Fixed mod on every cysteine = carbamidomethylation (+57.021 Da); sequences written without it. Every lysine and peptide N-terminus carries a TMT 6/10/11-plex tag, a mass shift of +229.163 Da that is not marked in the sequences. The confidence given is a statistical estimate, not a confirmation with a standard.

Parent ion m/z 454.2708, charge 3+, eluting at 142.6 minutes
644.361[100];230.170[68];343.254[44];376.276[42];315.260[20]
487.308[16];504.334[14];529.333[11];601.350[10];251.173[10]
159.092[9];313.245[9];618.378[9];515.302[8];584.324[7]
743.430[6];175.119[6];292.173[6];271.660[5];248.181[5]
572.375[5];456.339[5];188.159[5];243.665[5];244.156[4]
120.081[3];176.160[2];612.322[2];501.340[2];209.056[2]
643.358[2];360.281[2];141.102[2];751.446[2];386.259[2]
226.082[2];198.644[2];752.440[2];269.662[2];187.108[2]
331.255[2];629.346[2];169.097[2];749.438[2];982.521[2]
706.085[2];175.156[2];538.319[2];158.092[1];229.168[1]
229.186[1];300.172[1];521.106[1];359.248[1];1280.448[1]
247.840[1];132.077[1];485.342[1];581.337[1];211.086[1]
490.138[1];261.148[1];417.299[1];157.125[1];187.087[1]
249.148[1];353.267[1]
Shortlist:
- IWDVNQK (confidence 99%)
Modified residues: only the fixed ones
Formula: C57[13C]8H103N13[15N]2O16
Precursor mass error: -0.8 ppm
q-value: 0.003
Source protein: Interleukin-1 receptor antagonist protein (IL1RN, P18510)
Location: 40-46
Protein's organism: Homo sapiens
Measured neutral mass: 1359.791 Da
Peak identities: 159.092 is immonium W; 230.170 is whole tag; 244.156 is y2-NH3²⁺; 315.260 is a1; 343.254 is b1; 359.248 is y1-NH3; 376.276 is y1; 487.308 is y2-NH3; 501.340 is a2; 504.334 is y2; 529.333 is b2; 601.350 is y3-NH3; 618.378 is y3; 644.361 is b3; 743.430 is b4

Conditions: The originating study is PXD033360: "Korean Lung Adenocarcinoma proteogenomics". Derived from Homo sapiens. The sample: material: lung tissue; clinical group: never-smoker lung adenocarcinoma without EGFR or ALK alteration; extract: tryptic peptides, high-pH reversed-phase fraction, global proteome; fraction: 16. Protease used: trypsin. Tandem mass spectra were obtained on Q Exactive by means of HCD fragmentation.